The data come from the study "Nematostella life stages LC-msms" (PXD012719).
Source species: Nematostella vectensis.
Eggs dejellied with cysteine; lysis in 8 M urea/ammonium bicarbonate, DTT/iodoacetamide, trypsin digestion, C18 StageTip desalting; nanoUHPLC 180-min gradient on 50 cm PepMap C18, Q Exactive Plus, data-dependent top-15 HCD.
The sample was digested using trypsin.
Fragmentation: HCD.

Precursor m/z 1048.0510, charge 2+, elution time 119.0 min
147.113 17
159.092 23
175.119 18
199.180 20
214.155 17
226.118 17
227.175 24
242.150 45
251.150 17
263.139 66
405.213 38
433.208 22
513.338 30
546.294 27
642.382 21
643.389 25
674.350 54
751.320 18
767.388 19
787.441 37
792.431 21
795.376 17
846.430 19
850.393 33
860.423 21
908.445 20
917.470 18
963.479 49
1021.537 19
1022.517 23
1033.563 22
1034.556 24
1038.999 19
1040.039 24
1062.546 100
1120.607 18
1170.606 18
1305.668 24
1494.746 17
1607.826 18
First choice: VLKGESEGYVPTAYLQILD
Reliability: low
Other candidates: none found
Peak annotations:
147.113 17 n/a
159.092 23 n/a
175.119 18 n/a
199.180 20 n/a
214.155 17 n/a
226.118 17 n/a
227.175 24 n/a
242.150 45 n/a
251.150 17 n/a
263.139 66 n/a
405.213 38 n/a
433.208 22 n/a
513.338 30 n/a
546.294 27 n/a
642.382 21 n/a
643.389 25 n/a
674.350 54 n/a
751.320 18 n/a
767.388 19 n/a
787.441 37 n/a
792.431 21 n/a
795.376 17 n/a
846.430 19 n/a
850.393 33 n/a
860.423 21 n/a
908.445 20 n/a
917.470 18 n/a
963.479 49 b9
1021.537 19 n/a
1022.517 23 n/a
1033.563 22 y9
1034.556 24 a10
1038.999 19 n/a
1040.039 24 n/a
1062.546 100 b10
1120.607 18 n/a
1170.606 18 n/a
1305.668 24 n/a
1494.746 17 b14
1607.826 18 b15